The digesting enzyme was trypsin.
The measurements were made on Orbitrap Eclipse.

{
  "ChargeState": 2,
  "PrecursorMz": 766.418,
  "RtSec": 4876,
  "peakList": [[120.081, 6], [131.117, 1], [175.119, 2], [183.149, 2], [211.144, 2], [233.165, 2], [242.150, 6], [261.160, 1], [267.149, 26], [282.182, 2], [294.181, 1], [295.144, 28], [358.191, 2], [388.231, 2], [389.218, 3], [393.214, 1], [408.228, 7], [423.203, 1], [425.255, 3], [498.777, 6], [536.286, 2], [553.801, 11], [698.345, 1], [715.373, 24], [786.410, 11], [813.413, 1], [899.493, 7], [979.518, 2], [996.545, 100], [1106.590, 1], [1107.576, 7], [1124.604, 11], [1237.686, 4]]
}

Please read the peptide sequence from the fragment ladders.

The uncharged mass of the precursor at m/z 766.418 (2+) is 1530.821 Da.

y series | from C-terminus | start H2O + H+ (19.018):
y1 175.119: +156.101 = R
y ion 388.231: +213.112 = a gap that could be G + R, or N + V
y ion 715.373: +327.142 = unidentified residues
y ion 786.410: +71.037 = A
y ion 899.493: +113.083 = L/I
y ion 996.545: +97.052 = P
y ion 1124.604: +128.059 = Q
y ion 1237.686: +113.082 = L/I
Final y -> MH+: 294.14 = a mass that would fit F + F

Beginning at a proton (1.007), read the b ions from the N-terminus:
b2 295.144: +294.137 = a mass that would fit F + F
b3 408.228: +113.084 = L/I
b4 536.286: +128.058 = Q

From these steps alone: (294.137 Da)LQPLA(327.142 Da)(213.112 Da)R. Mass does not tell L from I, so L stands for either.

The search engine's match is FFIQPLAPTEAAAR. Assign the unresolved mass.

294.137: FF, 294.137 by calculation
327.142: PTE, 327.143 by calculation
213.112: AAA, 213.111 by calculation
Total: 1530.819 Da calculated, 1530.821 Da from the precursor.

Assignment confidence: 99%
Peaks accounted for: y1 = 175.119, y4 = 388.231, y7 = 715.373, y7²⁺ = 358.191, y8 = 786.410, y9 = 899.493, y10 = 996.545, y10²⁺ = 498.777, y11 = 1124.604, y12 = 1237.686, b2 = 295.144, b3 = 408.228, b4 = 536.286, y7-NH3 = 698.345, y10-NH3 = 979.518, y11-H2O = 1106.590, y11-NH3 = 1107.576, y11-H2O²⁺ = 553.801, a2 = 267.149, internal-PL-CO = 183.149, internal-PL = 211.144, internal-FI-CO = 233.165, internal-IQ = 242.150, internal-FI = 261.160, internal-PLA = 282.182, internal-FIQ = 389.218, imm(F) = 120.081